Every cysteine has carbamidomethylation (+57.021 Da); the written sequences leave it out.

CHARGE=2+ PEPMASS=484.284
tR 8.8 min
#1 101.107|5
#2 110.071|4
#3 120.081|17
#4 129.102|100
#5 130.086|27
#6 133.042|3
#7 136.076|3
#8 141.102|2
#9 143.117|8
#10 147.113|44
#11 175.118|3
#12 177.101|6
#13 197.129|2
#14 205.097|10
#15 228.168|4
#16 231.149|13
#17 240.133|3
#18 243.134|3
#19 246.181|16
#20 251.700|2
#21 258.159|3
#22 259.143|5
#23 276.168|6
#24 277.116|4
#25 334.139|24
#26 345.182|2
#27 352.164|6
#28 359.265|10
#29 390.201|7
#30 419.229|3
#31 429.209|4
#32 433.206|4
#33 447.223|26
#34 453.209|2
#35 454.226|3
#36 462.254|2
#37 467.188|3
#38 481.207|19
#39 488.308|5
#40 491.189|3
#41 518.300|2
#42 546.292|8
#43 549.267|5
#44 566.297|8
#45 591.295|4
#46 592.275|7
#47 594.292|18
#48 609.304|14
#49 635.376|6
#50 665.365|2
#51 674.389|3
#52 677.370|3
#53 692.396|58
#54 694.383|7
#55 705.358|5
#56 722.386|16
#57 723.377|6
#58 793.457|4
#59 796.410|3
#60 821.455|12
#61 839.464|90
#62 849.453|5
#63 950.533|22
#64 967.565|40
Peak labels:
147.11 y(1)+ +K
246.18 y(2)+ +V
359.27 y(3)+ +L
488.31 y(4)+ +E
635.38 y(5)+ +F
692.40 y(6)+ +G
839.46 y(7)+ +F
276.17 b(2)+ +KF
609.30 b(5)+ +GFE
722.39 b(6)+ +L
821.46 b(7)+ +V
129.10 y(1)-H2O+
130.09 y(1)-NH3+
228.17 y(2)-H2O+
674.39 y(6)-H2O+
258.16 b(2)-H2O+
259.14 b(2)-NH3+
462.25 b(4)-H2O+
591.30 b(5)-H2O+
592.28 b(5)-NH3+
705.36 b(6)-NH3+
101.11 a(1)+
793.46 a(7)+
967.57 p+
177.10 internal FG-CO
205.10 internal FG
243.13 internal EL
277.12 internal FE
334.14 internal GFE
352.16 internal FGF
390.20 internal FEL
447.22 internal GFEL
481.21 internal FGFE
120.08 imm. F
Matches:
- KFGFELVK, 99%
Formula: C48H74N10O11
Monoisotopic mass: 966.5539 Da
Share of listed intensity explained: 80%
Backbone bonds with an ion: 7 of 7
Precursor neutral mass: 966.553 Da
Residues whose order the peaks leave open: none

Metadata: The sample: material: cells. Enzyme used for proteolysis: trypsin. The instrument used was Orbitrap Fusion Lumos.